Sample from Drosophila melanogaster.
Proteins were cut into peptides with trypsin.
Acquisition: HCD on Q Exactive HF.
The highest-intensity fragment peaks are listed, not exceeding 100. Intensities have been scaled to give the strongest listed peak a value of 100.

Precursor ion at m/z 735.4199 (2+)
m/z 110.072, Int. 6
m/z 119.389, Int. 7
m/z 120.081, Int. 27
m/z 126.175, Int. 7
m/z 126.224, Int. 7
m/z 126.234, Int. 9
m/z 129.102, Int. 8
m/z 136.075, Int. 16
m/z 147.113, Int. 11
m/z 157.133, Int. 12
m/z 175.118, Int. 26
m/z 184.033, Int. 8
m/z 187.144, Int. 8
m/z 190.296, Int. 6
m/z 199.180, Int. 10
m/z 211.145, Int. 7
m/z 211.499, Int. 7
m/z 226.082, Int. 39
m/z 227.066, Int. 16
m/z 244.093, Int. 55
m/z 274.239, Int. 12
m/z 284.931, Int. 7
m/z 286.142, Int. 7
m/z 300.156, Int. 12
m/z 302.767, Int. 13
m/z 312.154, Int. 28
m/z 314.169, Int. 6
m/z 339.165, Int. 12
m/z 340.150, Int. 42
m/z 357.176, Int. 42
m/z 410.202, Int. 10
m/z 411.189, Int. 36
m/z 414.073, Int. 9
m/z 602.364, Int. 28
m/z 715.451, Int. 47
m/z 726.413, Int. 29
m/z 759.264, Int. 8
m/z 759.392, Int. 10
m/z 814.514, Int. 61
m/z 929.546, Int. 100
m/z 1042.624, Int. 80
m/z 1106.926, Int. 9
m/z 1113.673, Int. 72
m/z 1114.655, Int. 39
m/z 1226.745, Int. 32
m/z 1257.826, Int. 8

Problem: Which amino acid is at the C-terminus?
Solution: R (arginine).

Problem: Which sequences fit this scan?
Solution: QDIALDVLNTIVR (99%)

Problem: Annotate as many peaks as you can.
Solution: 929.546 (y8); 1042.624 (y9); 1113.673 (y10); 814.514 (y7); 244.093 (b2); 715.451 (y6); 340.150 (b3-NH3); 357.176 (b3); 226.082 (b2-H2O); 411.189 (b4-NH3); 1226.745 (y11); 726.413 (parent-H2O(2+)); 602.364 (y5); 175.118 (y1); 227.066 (b2-NH3); 300.156 (int(DIA)); 339.165 (b3-H2O); 410.202 (b4-H2O)

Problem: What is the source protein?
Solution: Importin-9 (Ipo9, Q9VGP4), residues 659 to 671.